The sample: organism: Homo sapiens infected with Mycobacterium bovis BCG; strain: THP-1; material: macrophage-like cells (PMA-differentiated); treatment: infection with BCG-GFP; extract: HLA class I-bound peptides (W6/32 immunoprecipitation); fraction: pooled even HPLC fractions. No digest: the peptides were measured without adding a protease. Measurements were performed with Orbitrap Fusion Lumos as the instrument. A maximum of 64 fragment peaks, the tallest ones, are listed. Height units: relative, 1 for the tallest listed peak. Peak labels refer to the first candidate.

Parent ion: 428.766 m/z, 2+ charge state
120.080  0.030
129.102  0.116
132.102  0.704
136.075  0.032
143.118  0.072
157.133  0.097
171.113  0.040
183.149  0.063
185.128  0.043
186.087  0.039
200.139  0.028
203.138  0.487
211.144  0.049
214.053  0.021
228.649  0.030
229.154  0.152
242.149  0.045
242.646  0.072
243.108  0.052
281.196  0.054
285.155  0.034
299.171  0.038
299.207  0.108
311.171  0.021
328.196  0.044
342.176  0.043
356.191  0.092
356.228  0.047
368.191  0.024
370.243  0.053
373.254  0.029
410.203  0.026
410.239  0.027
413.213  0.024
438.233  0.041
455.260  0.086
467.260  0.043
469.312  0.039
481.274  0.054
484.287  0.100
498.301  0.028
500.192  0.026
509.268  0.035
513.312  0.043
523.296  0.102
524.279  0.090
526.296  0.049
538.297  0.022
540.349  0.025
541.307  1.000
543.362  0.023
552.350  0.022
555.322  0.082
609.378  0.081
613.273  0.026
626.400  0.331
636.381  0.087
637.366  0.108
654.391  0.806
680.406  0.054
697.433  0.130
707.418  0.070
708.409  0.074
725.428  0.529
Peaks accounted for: y1+ (132.10), int(AV-CO) (143.12), int(AV) (171.11), y2-H2O+ (185.13), int(GQ) (186.09), b2+ (200.14), y2+ (203.14), int(GLA) (242.15), b5++ (242.65), int(GQG) (243.11), b3-H2O+ (281.20), int(VGQ) (285.16), int(QGL) (299.17), b3+ (299.21), int(VGQG) (342.18), int(AVGQ) (356.19), b4+ (356.23), b5-NH3+ (467.26), b5+ (484.29), a6+ (513.31), b6-H2O+ (523.30), b6-NH3+ (524.28), b6+ (541.31), a7+ (626.40), b7-H2O+ (636.38), b7-NH3+ (637.37), b7+ (654.39), a8+ (697.43), b8-H2O+ (707.42), b8+ (725.43)
Candidate sequences:
1) KAVGQGLAL [firm, 99%]
PTMs: none
Share of listed intensity explained: 77%
Residues the ladder does not order: K1-A2